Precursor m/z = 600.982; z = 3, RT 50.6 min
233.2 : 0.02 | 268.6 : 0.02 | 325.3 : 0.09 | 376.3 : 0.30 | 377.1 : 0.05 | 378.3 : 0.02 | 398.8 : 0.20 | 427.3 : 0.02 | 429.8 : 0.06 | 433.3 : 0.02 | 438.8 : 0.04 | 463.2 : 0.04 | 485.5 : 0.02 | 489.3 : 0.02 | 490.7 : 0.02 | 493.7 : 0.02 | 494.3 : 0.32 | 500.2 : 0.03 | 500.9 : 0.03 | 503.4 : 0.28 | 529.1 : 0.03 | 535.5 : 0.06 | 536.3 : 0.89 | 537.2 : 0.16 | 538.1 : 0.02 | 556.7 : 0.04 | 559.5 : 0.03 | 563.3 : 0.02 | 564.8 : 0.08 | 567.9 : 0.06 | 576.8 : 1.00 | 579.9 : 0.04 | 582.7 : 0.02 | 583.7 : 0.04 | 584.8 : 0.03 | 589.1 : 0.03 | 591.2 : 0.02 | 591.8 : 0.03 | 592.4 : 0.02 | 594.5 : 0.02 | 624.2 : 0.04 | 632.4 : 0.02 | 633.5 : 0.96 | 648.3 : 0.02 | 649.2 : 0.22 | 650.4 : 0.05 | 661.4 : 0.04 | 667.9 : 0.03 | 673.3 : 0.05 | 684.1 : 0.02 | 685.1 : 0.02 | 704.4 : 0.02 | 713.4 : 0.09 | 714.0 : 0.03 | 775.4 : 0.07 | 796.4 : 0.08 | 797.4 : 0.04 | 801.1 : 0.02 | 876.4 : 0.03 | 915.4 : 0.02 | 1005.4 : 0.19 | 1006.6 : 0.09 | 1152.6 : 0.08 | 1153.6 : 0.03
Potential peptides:
  [TMT6plex]-ESPTMTEFLC[Carbamidomethyl]K[TMT6plex], 0.99
Molecular formula: C73[13C]8H131N15[15N]2O24S2
Calculated mass: 1799.9203 Da
Matched intensity: 82%
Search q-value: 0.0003
Source protein: 1-acyl-sn-glycerol-3-phosphate acyltransferase epsilon (AGPAT5, Q9NUQ2)
Location: 243-253
Species: Homo sapiens
Order taken from the database: E1-M5
Peak annotations:
- y2^2+, 268.6
- y3^2+, 325.3
- y1, 376.3
- y1 isotope, 377.1
- y4^2+, 398.8
- b6-H2O^2+, 429.8
- b6^2+, 438.8
- y5^2+, 463.2
- b7-H2O^2+, 494.3
- b7^2+, 503.4
- y2, 536.3
- y2 isotope, 537.2
- b8^2+, 576.8
- y3-NH3, 632.4
- b9^2+, 633.5
- y3, 649.2
- y3 isotope, 650.4
- b5, 775.4
- y4, 796.4
- y4 isotope, 797.4
- b6, 876.4
- b7, 1005.4
- b7 isotope, 1006.6
- b8, 1152.6
- b8 isotope, 1153.6

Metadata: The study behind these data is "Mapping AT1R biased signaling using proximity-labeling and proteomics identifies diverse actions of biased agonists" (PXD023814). Species sampled: Homo sapiens. Sample details: material: cells (streptavidin-enriched proximity-labeled proteins); genotype: doxycycline-inducible AT1R-APEX overexpression; extract: biotin-streptavidin enrichment; method: TMT multiplexed labeling, Orbitrap. The sample was digested using trypsin. Frag. method: CID. Fragment m/z values are accurate only to about 0.5.